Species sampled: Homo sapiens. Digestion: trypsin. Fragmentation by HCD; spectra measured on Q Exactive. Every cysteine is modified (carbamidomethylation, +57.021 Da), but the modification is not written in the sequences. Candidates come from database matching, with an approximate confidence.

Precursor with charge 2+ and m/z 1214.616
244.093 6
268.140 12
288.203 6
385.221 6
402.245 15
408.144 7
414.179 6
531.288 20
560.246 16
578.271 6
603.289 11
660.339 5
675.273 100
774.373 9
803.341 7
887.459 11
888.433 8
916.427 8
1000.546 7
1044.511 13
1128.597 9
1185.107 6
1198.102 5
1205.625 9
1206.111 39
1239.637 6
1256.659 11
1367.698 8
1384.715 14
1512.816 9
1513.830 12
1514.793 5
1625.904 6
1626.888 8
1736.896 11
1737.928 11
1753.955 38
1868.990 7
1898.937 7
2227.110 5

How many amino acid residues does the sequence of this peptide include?
19 amino acid residues.

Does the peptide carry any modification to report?
Yes, the peptide is modified: cyclisation to pyroglutamate on the N-terminus.

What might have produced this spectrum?
[Gln->pyro-Glu]-QRYEDQLKQQQLLNEENLR (secure, 99%)

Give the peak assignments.
675.273 b5, 1206.111 p-NH3²⁺, 1753.955 y14, 531.288 y4, 560.246 b4, 402.245 y3, 1384.715 y11, 1044.511 b8, 268.140 b2, 1513.830 y12 13C, 887.459 y7, 1256.659 y10, 774.373 y6, 1512.816 y12, 1128.597 y9, 916.427 b7, 1367.698 y11-NH3, 1868.990 y15, 1000.546 y8, 803.341 b6, 288.203 y2, 578.271 b9-NH3²⁺, 414.179 b3-NH3, 244.093 int(DQ), 1239.637 y10-NH3, 1625.904 y13, 385.221 y3-NH3, 660.339 y5

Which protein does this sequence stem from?
ATPase family AAA domain-containing protein 3A (ATAD3A, Q9NVI7), residues 139 to 157 (not unique: other genes encoding it, 1).

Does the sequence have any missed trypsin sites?
Count: 2. Location: after R2 and K8.

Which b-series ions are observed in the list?
b2, b4, b5, b6, b7 and b8.

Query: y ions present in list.
y2, y3, y4, y5, y6, y7, y8, y9, y10, y11, y12, y13, y14 and y15.